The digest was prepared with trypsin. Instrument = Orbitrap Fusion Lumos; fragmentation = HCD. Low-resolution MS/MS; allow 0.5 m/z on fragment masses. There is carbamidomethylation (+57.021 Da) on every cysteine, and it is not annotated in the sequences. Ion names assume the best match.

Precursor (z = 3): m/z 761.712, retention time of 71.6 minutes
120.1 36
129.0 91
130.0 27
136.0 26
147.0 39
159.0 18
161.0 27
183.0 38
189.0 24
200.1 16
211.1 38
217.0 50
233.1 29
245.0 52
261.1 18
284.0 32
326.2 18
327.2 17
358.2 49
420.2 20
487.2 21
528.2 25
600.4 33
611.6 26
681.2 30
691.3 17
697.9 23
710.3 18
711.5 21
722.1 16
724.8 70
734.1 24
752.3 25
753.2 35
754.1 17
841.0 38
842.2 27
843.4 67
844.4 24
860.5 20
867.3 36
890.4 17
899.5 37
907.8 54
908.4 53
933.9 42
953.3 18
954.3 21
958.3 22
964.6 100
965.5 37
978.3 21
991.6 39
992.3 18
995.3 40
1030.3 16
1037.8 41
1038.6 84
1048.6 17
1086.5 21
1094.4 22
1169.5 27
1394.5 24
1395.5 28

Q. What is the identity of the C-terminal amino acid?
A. K = lysine.

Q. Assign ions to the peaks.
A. 120.1 = F immonium; 129.0 = y1-18; 136.0 = Y immonium; 147.0 = y1; 159.0 = W immonium; 161.0 = a2; 189.0 = b2; 200.1 = y2-18; 528.2 = y4; 697.9 = y11^2; 841.0 = y14^2; 843.4 = y6; 844.4 = y6 M+1; 890.4 = y15^2; 933.9 = y16^2; 958.3 = y7; 991.6 = y17^2; 1394.5 = y11

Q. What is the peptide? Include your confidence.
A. TSLDSVSAKPEPIDWEFYAK, very high

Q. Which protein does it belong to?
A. ATP synthase subunit d, mitochondrial (A0A913XA91), residues 40 to 59.

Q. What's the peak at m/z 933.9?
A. Peak m/z 933.9 -> y16^2: the last 16 residues (SVSAKPEPIDWEFYAK), charge 2+.